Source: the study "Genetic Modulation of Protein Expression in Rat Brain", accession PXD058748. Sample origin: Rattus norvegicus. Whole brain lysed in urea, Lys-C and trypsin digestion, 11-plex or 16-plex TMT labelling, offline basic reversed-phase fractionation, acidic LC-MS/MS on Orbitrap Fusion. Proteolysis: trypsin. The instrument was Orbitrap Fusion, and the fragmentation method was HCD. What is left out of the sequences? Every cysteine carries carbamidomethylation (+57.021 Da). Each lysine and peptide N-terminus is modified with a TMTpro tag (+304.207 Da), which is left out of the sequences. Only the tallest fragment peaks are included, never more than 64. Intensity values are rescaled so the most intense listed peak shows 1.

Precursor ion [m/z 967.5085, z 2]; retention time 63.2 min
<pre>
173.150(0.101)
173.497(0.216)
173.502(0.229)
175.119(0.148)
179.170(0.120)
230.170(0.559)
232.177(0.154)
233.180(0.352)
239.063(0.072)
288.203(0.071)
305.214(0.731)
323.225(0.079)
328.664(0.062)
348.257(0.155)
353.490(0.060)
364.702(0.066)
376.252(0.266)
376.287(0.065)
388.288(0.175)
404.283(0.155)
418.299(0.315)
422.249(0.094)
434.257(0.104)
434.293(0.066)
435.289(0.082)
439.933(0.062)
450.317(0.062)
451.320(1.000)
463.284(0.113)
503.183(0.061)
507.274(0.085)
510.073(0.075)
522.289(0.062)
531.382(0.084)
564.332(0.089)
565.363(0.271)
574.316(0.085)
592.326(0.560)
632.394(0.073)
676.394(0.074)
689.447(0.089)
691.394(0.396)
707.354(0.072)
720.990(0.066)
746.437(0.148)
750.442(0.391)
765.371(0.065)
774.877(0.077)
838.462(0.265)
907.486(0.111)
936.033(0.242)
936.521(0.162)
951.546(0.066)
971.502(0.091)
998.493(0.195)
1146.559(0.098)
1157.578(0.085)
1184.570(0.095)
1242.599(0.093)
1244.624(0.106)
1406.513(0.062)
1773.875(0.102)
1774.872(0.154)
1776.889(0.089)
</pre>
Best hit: ASEVFCWGQNK
Probability: 0.99
Modifications: only the fixed ones | Molecular formula: C74[13C]14H134N18[15N]4O24S | Precursor error: +0.6 ppm | Matched intensity: 47% | Bonds covered: 9 of 10 | Neutral mass: 1933.002 Da | Order not fixed by the main ion series: G8-Q9
Marked peaks:
mz,ion
451.320,y1
565.363,y2
750.442,y4
936.521,y5
376.252,b1
463.284,b2
592.326,b3
691.394,b4
838.462,b5
998.493,b6
1184.570,b7
434.293,y1-NH3
676.394,y3-NH3
574.316,b3-H2O
348.257,a1
435.289,a2
564.332,a3
305.214,tag ion